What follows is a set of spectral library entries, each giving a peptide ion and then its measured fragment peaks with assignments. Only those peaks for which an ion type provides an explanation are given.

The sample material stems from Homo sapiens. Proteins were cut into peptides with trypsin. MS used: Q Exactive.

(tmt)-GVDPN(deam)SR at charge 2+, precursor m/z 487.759
(112.087, 4) = immonium R-NH3
(157.108, 2) = y1-H2O
(158.092, 11) = y1-NH3
(175.119, 20) = y1
(213.086, 4) = internal-DP
(230.170, 13) = cleaved tag
(244.140, 4) = y2-H2O
(245.124, 10) = y2-NH3
(259.196, 3) = a1
(262.151, 100) = y2
(287.191, 15) = b1
(300.119, 1) = internal-PN(deam)S
(358.264, 16) = a2
(359.167, 2) = y3-H2O
(360.151, 3) = y3-NH3
(377.177, 10) = y3
(386.259, 12) = b2
(456.219, 4) = y4-H2O
(457.202, 3) = y4-NH3
(474.230, 27) = y4
(501.286, 58) = b3
(713.365, 8) = b5
Est. probability: 0.99